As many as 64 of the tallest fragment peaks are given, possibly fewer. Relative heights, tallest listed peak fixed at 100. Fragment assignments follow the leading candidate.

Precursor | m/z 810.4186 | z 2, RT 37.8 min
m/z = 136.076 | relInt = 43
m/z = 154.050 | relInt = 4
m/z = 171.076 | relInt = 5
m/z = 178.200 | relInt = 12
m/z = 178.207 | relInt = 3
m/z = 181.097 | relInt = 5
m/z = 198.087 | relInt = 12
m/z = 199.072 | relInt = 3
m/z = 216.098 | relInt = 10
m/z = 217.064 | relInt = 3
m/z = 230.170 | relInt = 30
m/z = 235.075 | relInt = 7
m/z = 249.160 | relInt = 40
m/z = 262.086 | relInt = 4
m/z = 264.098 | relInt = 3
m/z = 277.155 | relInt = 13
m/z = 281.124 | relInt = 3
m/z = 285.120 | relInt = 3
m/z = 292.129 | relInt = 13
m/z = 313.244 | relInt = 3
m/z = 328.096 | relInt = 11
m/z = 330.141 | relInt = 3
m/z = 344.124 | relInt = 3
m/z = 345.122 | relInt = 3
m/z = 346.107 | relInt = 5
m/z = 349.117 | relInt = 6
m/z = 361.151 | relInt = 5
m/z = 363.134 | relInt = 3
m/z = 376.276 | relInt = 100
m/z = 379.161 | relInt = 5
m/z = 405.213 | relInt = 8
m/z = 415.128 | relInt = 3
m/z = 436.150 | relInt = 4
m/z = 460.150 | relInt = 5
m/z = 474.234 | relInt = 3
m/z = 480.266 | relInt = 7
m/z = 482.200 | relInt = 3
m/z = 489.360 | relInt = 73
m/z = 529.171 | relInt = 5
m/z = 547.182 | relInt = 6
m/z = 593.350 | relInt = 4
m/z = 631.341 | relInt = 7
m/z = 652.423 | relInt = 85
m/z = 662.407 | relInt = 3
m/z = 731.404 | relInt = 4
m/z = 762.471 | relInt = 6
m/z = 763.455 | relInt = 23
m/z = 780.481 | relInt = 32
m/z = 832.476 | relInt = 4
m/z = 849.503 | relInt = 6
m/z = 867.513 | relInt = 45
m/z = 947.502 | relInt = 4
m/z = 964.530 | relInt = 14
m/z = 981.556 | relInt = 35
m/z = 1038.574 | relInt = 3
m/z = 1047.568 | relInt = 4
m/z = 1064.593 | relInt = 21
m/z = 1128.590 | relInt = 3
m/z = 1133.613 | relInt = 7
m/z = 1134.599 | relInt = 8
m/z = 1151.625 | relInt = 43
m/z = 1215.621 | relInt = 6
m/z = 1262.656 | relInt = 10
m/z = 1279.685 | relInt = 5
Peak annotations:
y(1): 376.276
y(2): 489.360
y(3): 652.423
y(4): 780.481
y(5): 867.513
y(6): 981.556
y(7): 1128.590
y(8): 1215.621
b(2): 277.155
b(3): 405.213
y(4)-18: 762.471
y(4)-17: 763.455
y(5)-18: 849.503
y(6)-17: 964.530
y(7)-64: 1064.593
y(8)-64: 1151.625
y(9)-64: 1279.685
b(4)-18: 474.234
a(2): 249.160
internal QS-18: 198.087
internal QS: 216.098
internal SM(ox)-18: 217.064
internal SM(ox): 235.075
internal M(ox)N: 262.086
internal YQ: 292.129
internal NSQ: 330.141
internal QSM(ox)-18: 345.122
internal SM(ox)N: 349.117
internal YQS-18: 361.151
internal QSM(ox): 363.134
internal YQS: 379.161
internal SM(ox)NS: 436.150
imm. Y: 136.076
whole tag: 230.170
Match: LYQSM(ox)NSQYLK(tmt)
Probability: 99%
Chemical formula: C69[13C]4H115N16[15N]O22S
Calculated monoisotopic mass: 1618.8228 Da
Error: -0.1 ppm
Matched intensity: 83%
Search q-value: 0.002
Source protein: Lysosomal protective protein (Ctsa, P16675)
Species: Mus musculus
Order taken from the database: L1-Y2

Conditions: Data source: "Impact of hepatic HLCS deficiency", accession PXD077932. Origin (species): Mus musculus. The proteins had been digested by trypsin. Precursors were fragmented using HCD; instrument: Orbitrap Fusion Lumos.